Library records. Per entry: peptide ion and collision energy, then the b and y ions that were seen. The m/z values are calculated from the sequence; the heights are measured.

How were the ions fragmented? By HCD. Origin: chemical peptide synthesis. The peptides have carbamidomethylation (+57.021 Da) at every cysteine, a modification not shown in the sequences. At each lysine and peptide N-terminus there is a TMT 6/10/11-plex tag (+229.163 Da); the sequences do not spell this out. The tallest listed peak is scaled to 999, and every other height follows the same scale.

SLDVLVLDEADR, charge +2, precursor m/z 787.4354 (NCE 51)
175.119 599 y1+
290.146 40 y2+
317.202 250 b1+
361.183 100 y3+
430.286 90 b2+
490.226 160 y4+
545.313 999 b3+
605.253 10 y5+
644.382 290 b4+
757.466 110 b5+
856.534 10 b6+

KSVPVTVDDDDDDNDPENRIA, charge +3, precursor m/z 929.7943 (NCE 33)
294.218 30 b1++
337.734 120 b2++
350.193 20 y6++
359.240 30 y3+
387.268 519 b3++
435.794 70 b4++
473.283 120 y4+
485.328 380 b5++
535.852 390 b6++
585.387 120 b7++
587.428 70 b1+
642.900 290 b8++
674.460 90 b2+
699.378 999 y6+
757.927 130 b10++
773.529 240 b3+
814.405 40 y7+
815.440 120 b11++
872.954 110 b12++
928.448 100 y8+
930.467 939 b13++
969.650 70 b5+
987.489 30 b14++
1043.475 70 y9+
1045.002 230 b15++
1070.697 50 b6+
1158.050 20 b17++
1158.502 80 y10+
1273.529 60 y11+
1284.793 20 b8+
1388.556 40 y12+
1503.583 40 y13+
1618.610 40 y14+
1717.678 20 y15+

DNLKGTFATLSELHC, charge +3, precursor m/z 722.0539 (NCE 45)
179.048 519 y1+
316.107 909 y2+
345.197 609 b1+
429.191 40 y3+
459.240 320 b2+
465.295 290 b4++
493.805 200 b5++
544.329 779 b6++
572.324 180 b3+
617.863 899 b7++
653.382 999 b8++
703.906 799 b9++
760.448 210 b10++
803.964 110 b11++
868.485 40 b12++
929.582 40 b4+
1087.651 50 b6+

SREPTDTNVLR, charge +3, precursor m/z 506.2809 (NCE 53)
175.119 999 y1+
237.155 320 b2++
301.677 80 b3++
317.202 210 b1+
350.203 20 b4++
387.271 80 y3+
400.727 40 b5++
458.240 679 b6++
473.303 40 b2+
501.314 100 y4+
508.764 70 b7++
565.786 110 b8++
602.362 320 y5+
699.399 10 b4+
717.389 70 y6+
800.446 20 b5+
818.437 60 y7+
915.489 110 y8+
1044.532 20 y9+

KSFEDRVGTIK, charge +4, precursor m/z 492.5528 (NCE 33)
294.218 350 b1++
337.734 100 b2++
376.276 749 y1+
407.905 549 b6+++
411.268 200 b3++
451.803 849 y6++
459.935 100 b8+++
475.789 999 b4++
489.360 450 y2+
509.316 949 y7++
531.312 100 b10+++
533.303 949 b5++
647.429 300 y4+
690.888 500 y10++
746.497 150 y5+

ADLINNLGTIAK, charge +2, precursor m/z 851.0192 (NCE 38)
301.207 170 b1+
376.276 400 y1+
416.234 999 b2+
447.313 380 y2+
529.318 440 b3+
530.322 50 y8++
560.397 110 y3+
642.402 220 b4+
643.406 40 y10++
661.445 60 y4+
718.466 220 y5+
756.445 130 b5+
831.550 80 y6+
870.488 170 b6+
945.593 50 y7+
983.572 70 b7+
1040.594 40 b8+
1059.636 110 y8+
1141.641 50 b9+
1172.720 40 y9+
1254.725 30 b10+
1285.804 30 y10+
1325.763 20 b11+
1400.831 10 y11+

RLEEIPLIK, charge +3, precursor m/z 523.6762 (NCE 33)
314.703 100 b3++
350.252 360 y4++
376.276 440 y1+
379.224 999 b4++
386.271 10 b1+
435.766 480 b5++
484.292 390 b6++
489.360 629 y2+
540.834 310 b7++
597.376 90 b8++
602.444 300 y3+
628.398 10 b3+
699.497 689 y4+
757.441 330 b4+
812.581 50 y5+
870.525 290 b5+
1080.661 60 b7+
1193.745 20 b8+